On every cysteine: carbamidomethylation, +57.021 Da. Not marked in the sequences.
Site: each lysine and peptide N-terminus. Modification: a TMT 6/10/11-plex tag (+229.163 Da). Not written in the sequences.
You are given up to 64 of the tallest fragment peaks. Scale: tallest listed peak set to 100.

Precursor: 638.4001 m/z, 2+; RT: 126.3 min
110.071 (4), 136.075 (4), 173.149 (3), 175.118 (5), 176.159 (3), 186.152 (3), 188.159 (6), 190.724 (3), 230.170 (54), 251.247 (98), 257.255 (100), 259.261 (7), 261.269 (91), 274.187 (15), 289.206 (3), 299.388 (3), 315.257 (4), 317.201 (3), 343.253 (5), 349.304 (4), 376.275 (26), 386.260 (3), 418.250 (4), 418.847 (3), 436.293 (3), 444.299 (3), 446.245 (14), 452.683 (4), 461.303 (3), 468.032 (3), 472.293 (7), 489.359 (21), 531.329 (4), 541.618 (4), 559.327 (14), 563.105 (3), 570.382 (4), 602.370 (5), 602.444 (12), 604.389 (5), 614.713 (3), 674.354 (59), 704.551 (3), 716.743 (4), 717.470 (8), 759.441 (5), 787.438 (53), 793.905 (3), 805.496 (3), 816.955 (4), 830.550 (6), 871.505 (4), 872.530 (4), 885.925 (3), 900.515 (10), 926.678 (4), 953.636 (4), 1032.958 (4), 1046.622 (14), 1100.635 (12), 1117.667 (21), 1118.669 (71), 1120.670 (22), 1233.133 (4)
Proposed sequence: SELDLIK (confidence 0.95)
Chemical formula: C52[13C]8H104N10[15N]2O17
Precursor mass error: +0.4 ppm
Explained intensity: 34%
Bond coverage: 6 of 6
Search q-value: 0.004
Measured neutral mass: 1274.786 Da
Residues whose order the peaks leave open: none
Matched peaks: {"230.17": "cleaved tag", "289.21": "a1", "317.20": "b1", "376.28": "y1", "418.25": "a2", "446.25": "b2", "489.36": "y2", "531.33": "a3", "559.33": "b3", "602.44": "y3", "674.35": "b4", "717.47": "y4", "759.44": "a5", "787.44": "b5", "830.55": "y5", "872.53": "a6", "900.52": "b6"}

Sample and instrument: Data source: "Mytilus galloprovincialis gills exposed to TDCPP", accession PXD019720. Sampled organism(s): Mytilus galloprovincialis. The sample: run type: fraction series; material: gills; mixed conditions: control, solvent control (acetone) and TDCPP 10 µg/L at 7 and 28 days; extract: high pH reversed-phase peptide fraction; fraction: fraction 4. The protease here was trypsin. Measurements were performed with LTQ Orbitrap Elite as the instrument.